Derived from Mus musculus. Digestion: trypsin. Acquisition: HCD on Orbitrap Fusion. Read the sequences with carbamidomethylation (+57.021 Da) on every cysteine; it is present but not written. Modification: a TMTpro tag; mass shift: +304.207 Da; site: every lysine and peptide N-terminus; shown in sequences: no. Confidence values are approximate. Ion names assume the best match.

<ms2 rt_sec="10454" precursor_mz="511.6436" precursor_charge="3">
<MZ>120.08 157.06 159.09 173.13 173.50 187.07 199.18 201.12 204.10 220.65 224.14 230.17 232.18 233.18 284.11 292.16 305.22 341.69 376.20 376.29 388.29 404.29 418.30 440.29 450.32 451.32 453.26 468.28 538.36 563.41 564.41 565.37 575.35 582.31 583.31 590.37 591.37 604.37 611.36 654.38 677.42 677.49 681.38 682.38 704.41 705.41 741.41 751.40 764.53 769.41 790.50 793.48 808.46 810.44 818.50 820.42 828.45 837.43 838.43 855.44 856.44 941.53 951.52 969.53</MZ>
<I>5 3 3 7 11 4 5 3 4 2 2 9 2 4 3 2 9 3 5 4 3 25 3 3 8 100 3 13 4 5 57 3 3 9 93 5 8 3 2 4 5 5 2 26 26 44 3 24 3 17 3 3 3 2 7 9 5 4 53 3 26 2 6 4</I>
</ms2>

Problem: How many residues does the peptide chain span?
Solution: Peptide length = 8 residues.

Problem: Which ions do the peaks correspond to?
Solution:
451.32 y1
564.41 y2
764.53 y4
468.28 b1
583.31 b2
682.38 b3
769.41 b4
969.53 b6
751.40 b4-H2O
951.52 b6-H2O
440.29 a1
654.38 a3
741.41 a4
941.53 a6
173.13 int. VT-CO
201.12 int. VT
305.22 intact tag

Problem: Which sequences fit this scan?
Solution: YDVSVTLK (prob. 0.99)

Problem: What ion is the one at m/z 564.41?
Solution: m/z 564.41 is identified as y2, representing the last 2 residues (LK), charge 1+.

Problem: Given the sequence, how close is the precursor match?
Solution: Theory gives m/z 511.6442; the error is then -1.1 ppm.

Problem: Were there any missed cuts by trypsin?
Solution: Count: 0.